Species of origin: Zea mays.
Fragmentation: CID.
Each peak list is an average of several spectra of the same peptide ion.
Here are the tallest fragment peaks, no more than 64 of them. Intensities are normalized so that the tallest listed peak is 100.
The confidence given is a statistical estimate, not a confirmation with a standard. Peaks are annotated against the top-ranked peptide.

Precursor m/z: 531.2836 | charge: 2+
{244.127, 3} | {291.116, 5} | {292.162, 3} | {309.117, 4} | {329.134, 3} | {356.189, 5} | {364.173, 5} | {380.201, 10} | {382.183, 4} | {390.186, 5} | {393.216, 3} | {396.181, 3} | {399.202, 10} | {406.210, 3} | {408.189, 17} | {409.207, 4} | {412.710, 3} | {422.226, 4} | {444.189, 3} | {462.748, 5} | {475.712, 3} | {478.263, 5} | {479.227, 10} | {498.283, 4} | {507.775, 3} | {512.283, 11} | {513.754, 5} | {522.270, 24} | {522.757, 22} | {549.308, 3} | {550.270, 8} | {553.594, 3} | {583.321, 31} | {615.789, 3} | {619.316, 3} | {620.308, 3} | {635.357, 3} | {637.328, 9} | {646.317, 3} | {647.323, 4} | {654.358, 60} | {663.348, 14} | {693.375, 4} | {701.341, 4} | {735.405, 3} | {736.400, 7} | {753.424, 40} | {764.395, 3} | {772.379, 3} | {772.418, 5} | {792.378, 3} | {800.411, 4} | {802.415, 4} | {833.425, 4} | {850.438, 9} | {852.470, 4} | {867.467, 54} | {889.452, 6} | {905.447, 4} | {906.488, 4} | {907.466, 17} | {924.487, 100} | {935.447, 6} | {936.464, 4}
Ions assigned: 399.20: y3, 512.28: y4, 583.32: y5, 292.16: y5^2+, 654.36: y6, 753.42: y7, 867.47: y8, 924.49: y9, 462.75: y9^2+, 408.19: b4, 479.23: b5, 550.27: b6, 663.35: b7, 800.41: b8, 382.18: y3-17, 637.33: y6-17, 735.41: y7-18, 736.40: y7-17, 850.44: y8-17, 906.49: y9-18, 907.47: y9-17, 291.12: b3-18, 390.19: b4-18, 646.32: b7-17, 380.20: a4, 635.36: a7, 772.42: a8, 522.27: p-18^2+, 522.76: p-17^2+, 356.19: internal-NVAA, 393.22: internal-AALH, 409.21: internal-ALHS
Interpretation: HGNVAALHSR
Posterior probability: 0.99
Modifications: none | Formula: C44H72N18O13 | Backbone bonds with an ion: 8 of 9